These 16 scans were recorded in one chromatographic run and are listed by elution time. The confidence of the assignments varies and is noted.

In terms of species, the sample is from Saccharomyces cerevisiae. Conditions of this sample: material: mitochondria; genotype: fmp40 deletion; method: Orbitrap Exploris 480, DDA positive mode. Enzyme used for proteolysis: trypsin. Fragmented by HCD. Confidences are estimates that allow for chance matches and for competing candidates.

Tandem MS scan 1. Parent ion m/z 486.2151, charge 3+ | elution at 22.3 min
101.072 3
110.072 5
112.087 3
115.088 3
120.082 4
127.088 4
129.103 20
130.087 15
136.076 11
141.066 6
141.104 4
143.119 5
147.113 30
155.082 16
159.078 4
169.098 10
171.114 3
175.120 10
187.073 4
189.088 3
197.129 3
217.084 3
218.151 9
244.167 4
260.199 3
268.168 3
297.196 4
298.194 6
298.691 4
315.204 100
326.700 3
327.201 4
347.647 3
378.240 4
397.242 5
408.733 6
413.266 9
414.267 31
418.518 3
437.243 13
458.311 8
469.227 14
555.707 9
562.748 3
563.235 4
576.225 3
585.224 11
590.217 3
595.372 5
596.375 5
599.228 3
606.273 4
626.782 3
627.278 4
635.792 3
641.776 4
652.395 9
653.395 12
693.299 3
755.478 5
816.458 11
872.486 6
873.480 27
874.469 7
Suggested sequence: ADQLANDTENSIK, carrying a calcium ion in place of two protons (+37.947 Da) at an undetermined site
ID confidence: 0.20
Alternative assignments: ADQLANDTENSLK plus a calcium ion in place of two protons (+37.947 Da), site not determined (confidence 0.20)
I/L variants: identical fragment masses.
Identified fragments (top candidate): 101.072: Imm-Q; 129.103: y1-H2O; 130.087: y1-NH3; 147.113: y1; 159.078: a2; 187.073: b2; 260.199: y2; 562.748: y10-H2O^2+; 563.235: y10-NH3^2+; 626.782: y11-H2O^2+; 627.278: y11-NH3^2+; 635.792: y11^2+; 693.299: y12^2+

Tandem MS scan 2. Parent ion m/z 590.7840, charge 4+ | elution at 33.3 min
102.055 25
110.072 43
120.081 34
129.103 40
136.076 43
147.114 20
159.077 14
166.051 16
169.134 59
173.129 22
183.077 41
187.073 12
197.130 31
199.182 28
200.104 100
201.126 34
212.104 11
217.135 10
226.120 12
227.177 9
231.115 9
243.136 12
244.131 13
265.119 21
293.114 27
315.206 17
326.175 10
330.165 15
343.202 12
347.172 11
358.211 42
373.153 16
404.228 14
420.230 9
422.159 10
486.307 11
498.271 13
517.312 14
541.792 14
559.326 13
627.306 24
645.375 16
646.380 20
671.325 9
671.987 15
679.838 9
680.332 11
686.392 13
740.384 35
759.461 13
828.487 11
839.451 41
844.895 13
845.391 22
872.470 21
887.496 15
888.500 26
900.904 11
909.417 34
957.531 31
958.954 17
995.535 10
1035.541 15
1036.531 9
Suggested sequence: AQFPVETNN(deam)GEHYWAEKPNK
ID confidence: 0.80
Alternative assignments: AQFPVETN(deam)NGEHYWAEKPNK (confidence 0.20)
The fragments leave the site open.
Identified fragments (top candidate): 102.055: Imm-E; 110.072: Imm-H; 120.081: Imm-F; 129.103: y1-H2O; 136.076: Imm-Y; 147.114: y1; 183.077: b2-NH3; 200.104: b2; 244.131: y2-NH3; 326.175: internal PVE; 347.172: b3; 358.211: y3; 486.307: y4; 671.325: y11-NH3^2+; 671.987: y17^3+; 679.838: y11^2+; 686.392: y6; 844.895: y14^2+; 845.391: y14^2+ 13C; 872.470: y7; 900.904: y15-NH3^2+; 909.417: y15^2+; 958.954: y16^2+; 1035.541: y8

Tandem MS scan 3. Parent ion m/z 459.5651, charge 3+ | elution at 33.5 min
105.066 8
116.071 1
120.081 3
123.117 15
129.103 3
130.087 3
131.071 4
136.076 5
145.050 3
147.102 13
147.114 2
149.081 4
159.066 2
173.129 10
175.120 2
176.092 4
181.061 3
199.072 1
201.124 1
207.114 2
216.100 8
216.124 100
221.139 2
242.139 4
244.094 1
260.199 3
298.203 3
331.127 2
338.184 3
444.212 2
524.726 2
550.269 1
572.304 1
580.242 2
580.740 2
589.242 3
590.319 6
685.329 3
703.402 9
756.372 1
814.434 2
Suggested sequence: STLDREYITLK + a calcium ion in place of two protons (+37.947 Da) (site open)
ID confidence: 0.30
Identified fragments: 129.103: y1-H2O; 130.087: y1-NH3; 136.076: Imm-Y; 147.114: y1; 260.199: y2

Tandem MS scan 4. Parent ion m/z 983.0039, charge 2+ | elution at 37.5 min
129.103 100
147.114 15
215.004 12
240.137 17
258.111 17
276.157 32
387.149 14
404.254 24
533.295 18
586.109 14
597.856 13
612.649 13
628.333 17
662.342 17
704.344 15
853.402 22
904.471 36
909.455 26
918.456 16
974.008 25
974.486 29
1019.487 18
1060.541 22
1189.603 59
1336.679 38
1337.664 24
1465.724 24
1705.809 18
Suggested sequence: KIQEEFGLDLEEEKEK at M+1
ID confidence: 0.99
Identified fragments: 129.103: y1-H2O; 147.114: y1; 258.111: internal QE; 276.157: y2; 404.254: y3; 533.295: y4; 628.333: b5; 662.342: y5; 853.402: y14-NH3^2+; 904.471: y7; 909.455: b15^2+; 918.456: y15^2+; 974.008: parent-NH3^2+; 1019.487: y8; 1060.541: b9; 1189.603: y10; 1336.679: y11; 1465.724: y12; 1705.809: y14-NH3

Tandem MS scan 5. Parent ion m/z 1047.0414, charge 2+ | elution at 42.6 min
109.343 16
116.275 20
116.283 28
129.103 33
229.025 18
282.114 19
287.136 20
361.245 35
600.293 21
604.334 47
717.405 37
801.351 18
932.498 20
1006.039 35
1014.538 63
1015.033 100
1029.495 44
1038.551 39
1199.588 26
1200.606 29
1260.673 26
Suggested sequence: KSNQNM(ox)LTNLSQLNETLK at M+1
ID confidence: 0.65
Alternative assignments: KSN(deam)QNM(ox)LTNLSQLNETLK (confidence 0.10); KSNQN(deam)M(ox)LTNLSQLNETLK (confidence 0.10)
Either deamidation, or the instrument picked a heavier isotope.
Identified fragments (top candidate): 129.103: y1-H2O; 361.245: y3; 604.334: y5; 717.405: y6; 932.498: y8; 1014.538: parent-CH4SO^2+; 1015.033: parent-CH4SO^2+ 13C; 1029.495: b9-H2O; 1260.673: y11

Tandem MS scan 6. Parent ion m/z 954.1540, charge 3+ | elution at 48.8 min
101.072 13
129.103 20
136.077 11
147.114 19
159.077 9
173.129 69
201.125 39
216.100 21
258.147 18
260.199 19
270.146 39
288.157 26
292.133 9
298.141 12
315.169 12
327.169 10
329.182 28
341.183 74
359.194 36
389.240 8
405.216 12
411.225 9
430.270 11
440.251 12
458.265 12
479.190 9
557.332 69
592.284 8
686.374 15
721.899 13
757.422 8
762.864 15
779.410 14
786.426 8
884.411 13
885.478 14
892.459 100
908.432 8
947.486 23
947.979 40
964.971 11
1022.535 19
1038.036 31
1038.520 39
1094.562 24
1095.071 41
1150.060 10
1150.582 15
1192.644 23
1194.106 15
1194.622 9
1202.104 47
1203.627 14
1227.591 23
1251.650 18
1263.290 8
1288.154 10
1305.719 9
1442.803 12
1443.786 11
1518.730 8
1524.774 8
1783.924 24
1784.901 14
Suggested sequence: SLSAVSQLYQPEN(deam)HLGLHQAEPAEIK
ID confidence: 0.98
Identified fragments: 101.072: Imm-Q; 129.103: y1-H2O; 136.077: Imm-Y; 147.114: y1; 159.077: internal SA; 173.129: a2; 201.125: b2; 216.100: internal SQ; 258.147: internal SAV; 260.199: y2; 270.146: b3-H2O; 288.157: b3; 292.133: internal YQ; 298.141: internal AEP; 315.169: internal VSQ; 329.182: internal SQL; 341.183: b4-H2O; 359.194: b4; 389.240: y3; 405.216: internal QLY; 411.225: internal PAEI; 430.270: a5; 440.251: b5-H2O; 458.265: b5; 479.190: internal PEN(deam)H; 557.332: y5; 686.374: y6; 721.899: y13^2+; 757.422: y7; 779.410: y14^2+; 885.478: y8; 892.459: y16^2+; 947.486: y17-H2O^2+; 947.979: y17-NH3^2+; 1022.535: y9; 1038.036: y18^2+; 1094.562: y19^2+; 1095.071: y19^2+ 13C; 1150.060: y20-NH3^2+; 1192.644: y11; 1202.104: y21^2+; 1251.650: y22^2+; 1305.719: y12; 1442.803: y13; 1783.924: y16

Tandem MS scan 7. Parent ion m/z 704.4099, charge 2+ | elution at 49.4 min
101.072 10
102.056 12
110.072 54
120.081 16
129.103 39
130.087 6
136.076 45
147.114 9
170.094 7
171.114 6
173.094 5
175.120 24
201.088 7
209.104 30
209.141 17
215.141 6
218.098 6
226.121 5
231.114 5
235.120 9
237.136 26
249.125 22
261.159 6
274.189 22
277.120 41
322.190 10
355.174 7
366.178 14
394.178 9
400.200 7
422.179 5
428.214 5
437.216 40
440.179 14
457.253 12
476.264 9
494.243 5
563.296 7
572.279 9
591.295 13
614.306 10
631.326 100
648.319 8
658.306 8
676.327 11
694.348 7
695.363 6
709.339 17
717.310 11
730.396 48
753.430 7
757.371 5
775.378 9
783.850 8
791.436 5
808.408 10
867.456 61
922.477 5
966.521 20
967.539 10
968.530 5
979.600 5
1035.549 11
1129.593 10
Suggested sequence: LGEQLIHLEINK at M+1
ID confidence: 0.60
Identified fragments: 101.072: Imm-Q; 102.056: Imm-E; 110.072: Imm-H; 129.103: y1-H2O; 130.087: y1-NH3; 147.114: y1; 171.114: b2; 261.159: y2; 428.214: b4; 753.430: y6; 791.436: b7; 979.600: y8

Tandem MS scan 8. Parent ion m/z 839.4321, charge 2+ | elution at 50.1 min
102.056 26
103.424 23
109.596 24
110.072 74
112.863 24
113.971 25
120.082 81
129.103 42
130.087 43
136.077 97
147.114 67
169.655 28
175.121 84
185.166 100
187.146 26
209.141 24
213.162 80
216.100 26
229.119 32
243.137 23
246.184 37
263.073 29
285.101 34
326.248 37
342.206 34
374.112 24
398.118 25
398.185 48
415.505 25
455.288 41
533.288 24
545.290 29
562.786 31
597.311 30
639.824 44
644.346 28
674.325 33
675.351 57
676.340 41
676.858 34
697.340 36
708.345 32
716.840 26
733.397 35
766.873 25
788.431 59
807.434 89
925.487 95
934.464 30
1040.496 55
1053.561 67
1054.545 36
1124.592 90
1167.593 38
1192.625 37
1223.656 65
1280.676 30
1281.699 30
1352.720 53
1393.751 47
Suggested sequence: M(ox)HLIDLGIATEAEVK plus a sodium ion in place of a proton (+21.982 Da), site not determined
ID confidence: 0.40
Identified fragments: 102.056: Imm-E; 110.072: Imm-H; 129.103: y1-H2O; 130.087: y1-NH3; 147.114: y1; 246.184: y2; 285.101: b2; 398.185: b3; 676.340: y6; 716.840: b13^2+; 1167.593: y11; 1280.676: y12; 1393.751: y13

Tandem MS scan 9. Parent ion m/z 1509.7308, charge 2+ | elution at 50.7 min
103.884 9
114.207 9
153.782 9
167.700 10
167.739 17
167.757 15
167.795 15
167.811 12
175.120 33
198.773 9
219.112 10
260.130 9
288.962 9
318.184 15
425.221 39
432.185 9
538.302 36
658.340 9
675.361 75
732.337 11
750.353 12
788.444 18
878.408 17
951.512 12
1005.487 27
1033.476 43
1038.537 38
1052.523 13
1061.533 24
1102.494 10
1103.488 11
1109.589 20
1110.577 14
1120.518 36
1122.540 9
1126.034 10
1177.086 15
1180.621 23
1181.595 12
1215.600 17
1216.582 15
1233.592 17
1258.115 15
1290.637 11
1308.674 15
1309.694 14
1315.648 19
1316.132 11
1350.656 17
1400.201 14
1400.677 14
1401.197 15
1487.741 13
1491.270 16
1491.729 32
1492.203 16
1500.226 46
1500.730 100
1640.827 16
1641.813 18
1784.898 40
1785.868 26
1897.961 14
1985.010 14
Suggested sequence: FAVANYTEHSLGSGSSTQAASYIHLSYR at M+1
ID confidence: 0.99
Identified fragments: 175.120: y1; 219.112: b2; 318.184: b3; 425.221: y3; 538.302: y4; 658.340: y5-NH3; 675.361: y5; 750.353: b7-NH3; 788.444: y6; 878.408: b8-H2O; 951.512: y7; 1005.487: a9; 1033.476: b9; 1038.537: y8; 1052.523: y20-H2O^2+; 1061.533: y20^2+; 1102.494: b10-H2O; 1103.488: b10-NH3; 1109.589: y9; 1120.518: b10; 1126.034: y21^2+; 1180.621: y10; 1215.600: b11-H2O; 1216.582: b11-NH3; 1233.592: b11; 1258.115: y23^2+; 1290.637: b12; 1308.674: y11; 1350.656: y25^2+; 1400.201: y26^2+; 1500.226: parent-H2O^2+; 1500.730: parent-NH3^2+; 1640.827: y15; 1784.898: y17; 1897.961: y18; 1985.010: y19

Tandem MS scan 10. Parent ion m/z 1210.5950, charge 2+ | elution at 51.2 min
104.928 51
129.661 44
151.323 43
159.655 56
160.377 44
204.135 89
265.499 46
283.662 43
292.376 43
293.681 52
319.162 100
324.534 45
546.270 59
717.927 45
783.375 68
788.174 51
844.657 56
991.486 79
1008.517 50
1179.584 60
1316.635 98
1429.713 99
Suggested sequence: no confident match

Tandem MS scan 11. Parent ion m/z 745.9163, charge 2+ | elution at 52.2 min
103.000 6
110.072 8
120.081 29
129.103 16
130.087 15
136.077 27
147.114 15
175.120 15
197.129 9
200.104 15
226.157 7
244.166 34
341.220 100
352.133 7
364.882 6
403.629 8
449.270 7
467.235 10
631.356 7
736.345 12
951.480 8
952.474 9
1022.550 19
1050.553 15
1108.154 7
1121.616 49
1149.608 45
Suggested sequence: RDGGVFATFVVPPK at M+1
ID confidence: 0.90
Identified fragments: 120.081: Imm-F; 129.103: y1-H2O; 130.087: y1-NH3; 147.114: y1; 197.129: internal VP; 226.157: y2-H2O; 244.166: y2; 341.220: y3; 467.235: b5-H2O; 951.480: b9; 1022.550: a10; 1050.553: b10; 1121.616: a11; 1149.608: b11

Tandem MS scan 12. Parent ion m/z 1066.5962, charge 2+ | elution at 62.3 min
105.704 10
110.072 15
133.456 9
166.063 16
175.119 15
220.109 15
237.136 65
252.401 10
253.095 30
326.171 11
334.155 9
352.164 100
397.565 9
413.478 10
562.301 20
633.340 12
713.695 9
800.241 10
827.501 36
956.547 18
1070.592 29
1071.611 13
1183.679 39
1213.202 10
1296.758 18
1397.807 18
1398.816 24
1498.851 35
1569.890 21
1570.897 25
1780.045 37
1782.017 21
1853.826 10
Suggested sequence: VHDPIATTILNEPTVIIER at M+1
ID confidence: 0.99
Identified fragments: 110.072: Imm-H; 175.119: y1; 237.136: b2; 253.095: internal HD; 326.171: internal DPI; 334.155: b3-H2O; 352.164: b3; 562.301: b5; 633.340: b6; 827.501: y7; 956.547: y8; 1070.592: y9; 1183.679: y10; 1296.758: y11; 1397.807: y12; 1398.816: y12 13C; 1498.851: y13; 1569.890: y14; 1570.897: y14 13C; 1780.045: y16

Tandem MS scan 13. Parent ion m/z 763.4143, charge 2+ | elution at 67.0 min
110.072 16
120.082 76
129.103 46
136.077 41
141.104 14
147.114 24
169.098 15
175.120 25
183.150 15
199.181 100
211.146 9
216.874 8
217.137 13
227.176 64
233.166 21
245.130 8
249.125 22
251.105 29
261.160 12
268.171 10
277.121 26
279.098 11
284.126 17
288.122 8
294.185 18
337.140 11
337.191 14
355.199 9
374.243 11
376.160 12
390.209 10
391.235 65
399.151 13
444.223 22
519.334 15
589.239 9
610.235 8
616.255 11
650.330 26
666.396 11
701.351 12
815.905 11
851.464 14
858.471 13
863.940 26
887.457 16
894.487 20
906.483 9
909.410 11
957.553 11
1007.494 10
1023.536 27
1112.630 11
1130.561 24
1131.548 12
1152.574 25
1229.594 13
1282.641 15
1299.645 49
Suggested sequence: LLFEENNFKPFK
ID confidence: 0.99
Identified fragments: 120.082: Imm-F; 129.103: y1-H2O; 147.114: y1; 199.181: a2; 217.137: internal PF-CO; 227.176: b2; 233.166: internal LF-CO; 245.130: internal PF; 249.125: internal FE-CO; 261.160: internal LF; 277.121: internal FE; 294.185: y2; 374.243: b3; 391.235: y3; 519.334: y4; 650.330: y10^2+; 666.396: y5; 894.487: y7; 1007.494: b8; 1023.536: y8; 1152.574: y9; 1282.641: y10-NH3; 1299.645: y10

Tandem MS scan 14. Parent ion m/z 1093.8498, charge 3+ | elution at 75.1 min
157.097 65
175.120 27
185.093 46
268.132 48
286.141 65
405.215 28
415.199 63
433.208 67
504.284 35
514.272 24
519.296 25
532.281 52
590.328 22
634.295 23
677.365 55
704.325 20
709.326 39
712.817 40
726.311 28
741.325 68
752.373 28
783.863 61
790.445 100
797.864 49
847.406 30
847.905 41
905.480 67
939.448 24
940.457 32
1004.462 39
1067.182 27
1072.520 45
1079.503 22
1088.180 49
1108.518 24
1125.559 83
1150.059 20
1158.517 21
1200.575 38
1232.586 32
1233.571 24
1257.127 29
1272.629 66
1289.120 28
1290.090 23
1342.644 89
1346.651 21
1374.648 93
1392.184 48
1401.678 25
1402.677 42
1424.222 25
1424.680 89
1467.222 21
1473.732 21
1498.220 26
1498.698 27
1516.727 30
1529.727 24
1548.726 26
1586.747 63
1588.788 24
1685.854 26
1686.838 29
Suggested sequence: SPTFVGDLTM(ox)AHEGIVGGAEFGYDISAGSISR with a sodium ion in place of a proton (+21.982 Da); the site is not settled
ID confidence: 0.90
Identified fragments: 157.097: a2; 175.120: y1; 185.093: b2; 268.132: b3-H2O; 286.141: b3; 405.215: a4; 415.199: b4-H2O; 433.208: b4; 504.284: a5; 514.272: b5-H2O; 519.296: y5; 532.281: b5; 590.328: y6; 677.365: y7; 712.817: b13^2+; 726.311: b7; 741.325: b14^2+; 790.445: y8; 797.864: b15^2+; 847.406: b16^2+; 847.905: b16^2+ 13C; 905.480: y9; 940.457: b9; 1004.462: b20^2+; 1072.520: parent-CH4SO^3+; 1088.180: parent-NH3^3+; 1108.518: y11-NH3; 1125.559: y11; 1158.517: b11; 1272.629: y12; 1342.644: y27-CH4SO^2+; 1374.648: y27^2+; 1401.678: y13; 1402.677: y13 13C; 1529.727: y15; 1586.747: y16; 1685.854: y17

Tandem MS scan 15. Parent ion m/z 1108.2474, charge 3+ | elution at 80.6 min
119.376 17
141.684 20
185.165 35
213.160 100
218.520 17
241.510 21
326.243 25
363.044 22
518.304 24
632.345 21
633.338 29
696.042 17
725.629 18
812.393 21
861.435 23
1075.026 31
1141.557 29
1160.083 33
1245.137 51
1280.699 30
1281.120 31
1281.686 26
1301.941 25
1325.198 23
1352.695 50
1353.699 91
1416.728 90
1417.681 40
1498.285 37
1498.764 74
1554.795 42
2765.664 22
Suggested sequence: VLIYGAGSAGLGIADQIVNHMVTHGVDKEEAR at M+2
ID confidence: 0.90
Identified fragments: 185.165: a2; 213.160: b2; 326.243: b3; 632.345: y5; 861.435: y15^2+; 1075.026: y19^2+; 1141.557: y10; 1160.083: y21^2+; 1245.137: y23^2+; 1352.695: y26^2+; 1416.728: y28^2+; 1554.795: y30^2+

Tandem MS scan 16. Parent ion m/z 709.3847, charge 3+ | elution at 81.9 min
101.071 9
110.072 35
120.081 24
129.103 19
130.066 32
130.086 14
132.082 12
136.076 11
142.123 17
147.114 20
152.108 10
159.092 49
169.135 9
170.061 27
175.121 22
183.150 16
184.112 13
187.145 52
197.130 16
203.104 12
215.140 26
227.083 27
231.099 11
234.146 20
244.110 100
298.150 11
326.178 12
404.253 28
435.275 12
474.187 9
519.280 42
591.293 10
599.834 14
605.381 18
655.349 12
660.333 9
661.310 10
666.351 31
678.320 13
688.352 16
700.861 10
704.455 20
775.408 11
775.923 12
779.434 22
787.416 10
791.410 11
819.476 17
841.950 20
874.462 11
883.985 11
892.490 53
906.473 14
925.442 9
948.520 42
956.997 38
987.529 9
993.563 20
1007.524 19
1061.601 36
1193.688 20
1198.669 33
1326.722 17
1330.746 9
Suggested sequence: WGVPIDQHSITILFN(deam)GLSK
ID confidence: 0.99
Identified fragments: 101.071: Imm-Q; 110.072: Imm-H; 120.081: Imm-F; 129.103: y1-H2O; 130.086: y1-NH3; 147.114: y1; 159.092: Imm-W; 234.146: y2; 244.110: b2; 404.253: y4; 519.280: y5; 591.293: internal PIDQH; 666.351: y6; 678.320: internal PIDQHS; 779.434: y7; 787.416: y14^2+; 883.985: y16-NH3^2+; 892.490: y16^2+; 993.563: y9; 1193.688: y11; 1330.746: y12